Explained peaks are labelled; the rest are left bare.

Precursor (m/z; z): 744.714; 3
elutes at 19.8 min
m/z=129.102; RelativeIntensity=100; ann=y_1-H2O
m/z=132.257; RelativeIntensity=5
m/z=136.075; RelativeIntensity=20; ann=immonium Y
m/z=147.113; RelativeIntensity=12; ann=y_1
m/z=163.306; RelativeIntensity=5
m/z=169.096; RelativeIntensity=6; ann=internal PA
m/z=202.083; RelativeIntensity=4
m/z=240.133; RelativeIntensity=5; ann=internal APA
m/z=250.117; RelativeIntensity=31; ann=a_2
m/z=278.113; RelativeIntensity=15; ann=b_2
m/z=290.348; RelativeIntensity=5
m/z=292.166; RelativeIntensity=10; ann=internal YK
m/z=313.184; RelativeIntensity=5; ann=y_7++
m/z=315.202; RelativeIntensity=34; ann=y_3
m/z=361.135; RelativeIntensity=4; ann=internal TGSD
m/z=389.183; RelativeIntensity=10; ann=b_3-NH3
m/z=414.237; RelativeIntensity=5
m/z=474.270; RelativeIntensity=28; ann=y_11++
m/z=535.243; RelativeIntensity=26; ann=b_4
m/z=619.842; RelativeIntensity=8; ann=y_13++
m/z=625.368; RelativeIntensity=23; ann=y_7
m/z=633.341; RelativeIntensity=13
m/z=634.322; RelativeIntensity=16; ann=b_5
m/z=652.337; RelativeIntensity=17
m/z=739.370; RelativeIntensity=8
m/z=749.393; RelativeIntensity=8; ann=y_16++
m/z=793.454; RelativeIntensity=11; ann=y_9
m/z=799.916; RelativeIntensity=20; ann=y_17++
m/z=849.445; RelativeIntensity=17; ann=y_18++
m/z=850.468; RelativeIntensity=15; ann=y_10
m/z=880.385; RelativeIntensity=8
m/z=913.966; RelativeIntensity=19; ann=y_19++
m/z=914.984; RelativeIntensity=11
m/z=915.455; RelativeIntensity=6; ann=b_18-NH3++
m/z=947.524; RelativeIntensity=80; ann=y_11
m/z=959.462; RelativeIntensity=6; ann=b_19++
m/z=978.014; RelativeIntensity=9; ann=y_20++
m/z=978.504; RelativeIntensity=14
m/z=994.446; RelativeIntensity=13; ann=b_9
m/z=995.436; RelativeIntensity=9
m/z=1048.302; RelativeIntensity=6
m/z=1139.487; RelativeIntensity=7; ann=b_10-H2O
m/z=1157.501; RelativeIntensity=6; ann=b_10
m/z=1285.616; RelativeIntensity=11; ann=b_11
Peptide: NYKEVTGSDYKPGPAPAAAPAK (confidence 0.99)
Modifications: none
Chemical formula: C100H154N26O32
Monoisotopic mass: 2231.1222 Da
Bonds covered: 13 of 21
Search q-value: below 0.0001
Protein: glutamate--tRNA ligase (ears-1, Q23315)
Taxon: Caenorhabditis elegans
Neutral mass: 2231.120 Da
Residues the ladder does not order: N1-Y2, G7-D9, P14-A15, P16-A19, P20-A21

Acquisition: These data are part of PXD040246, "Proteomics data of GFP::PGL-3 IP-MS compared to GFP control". Species sampled: Caenorhabditis elegans. The protease here was trypsin. The peptide ions were fragmented by HCD; the mass spectrometer was Orbitrap Exploris 480.